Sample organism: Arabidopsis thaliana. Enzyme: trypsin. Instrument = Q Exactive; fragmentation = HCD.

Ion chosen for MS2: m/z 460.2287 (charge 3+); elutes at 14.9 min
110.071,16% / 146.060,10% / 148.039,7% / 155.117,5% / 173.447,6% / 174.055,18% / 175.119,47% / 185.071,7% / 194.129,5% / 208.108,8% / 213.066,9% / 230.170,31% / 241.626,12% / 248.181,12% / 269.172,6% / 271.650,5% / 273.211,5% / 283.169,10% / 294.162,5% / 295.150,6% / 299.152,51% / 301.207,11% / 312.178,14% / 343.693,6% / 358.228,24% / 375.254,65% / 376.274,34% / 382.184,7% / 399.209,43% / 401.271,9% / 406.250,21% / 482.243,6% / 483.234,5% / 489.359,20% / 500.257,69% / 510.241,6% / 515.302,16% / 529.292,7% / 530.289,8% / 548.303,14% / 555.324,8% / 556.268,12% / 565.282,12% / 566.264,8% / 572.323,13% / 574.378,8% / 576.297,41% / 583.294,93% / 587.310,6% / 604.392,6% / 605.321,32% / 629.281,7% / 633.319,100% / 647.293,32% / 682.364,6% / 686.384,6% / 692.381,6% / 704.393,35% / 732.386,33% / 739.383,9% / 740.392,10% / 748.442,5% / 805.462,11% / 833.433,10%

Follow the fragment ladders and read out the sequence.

The 3+ precursor at m/z 460.2287 corresponds to a neutral mass of 1377.664 Da.

From a start of water plus a proton (19.018), the y ions read from the C-terminal end:
y1 175.119: +156.101 = R
y2 312.178: +137.059 = H
y3 399.209: +87.031 = S
y4 500.257: +101.048 = T
y5 647.293: +147.036 = M(+15.99)
Taking the last y ion from MH+ leaves 731.38 = a gap of unknown composition

Stepping through the b ions from the N-terminus, beginning from a proton (1.007):
b1 301.207: +300.200 = A with the terminal +229.16
b2 358.228: +57.021 = G
b? 576.297: +218.069 = maybe A + M(+15.99), or M + S; order not shown
b? 633.319: +57.022 = G
b? 732.386: +99.067 = V

Reading, N- to C-terminus: (tmt)-AG<gap 218.069>GVM(ox)TSHR (unresolved stretches are given as masses).

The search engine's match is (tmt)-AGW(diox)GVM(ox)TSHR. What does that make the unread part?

W(diox) weighs 218.069, for the gap of 218.069.
Whole peptide: calculated 1377.666 Da, measured 1377.664.

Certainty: strong
Marked peaks: Imm-H (110.071) | y1 (175.119) | intact tag (230.170) | y4-H2O^2+ (241.626) | a1 (273.211) | y2-NH3 (295.150) | b1 (301.207) | y2 (312.178) | b2 (358.228) | y3-NH3 (382.184) | y3 (399.209) | y4-H2O (482.243) | y4-NH3 (483.234) | y4 (500.257) | a3 (548.303) | b3 (576.297) | y5-CH4SO (583.294) | a4 (605.321) | y5-H2O (629.281) | b4 (633.319) | y5 (647.293) | y6-CH4SO (682.364) | a5 (704.393) | b5 (732.386) | y7-CH4SO (739.383)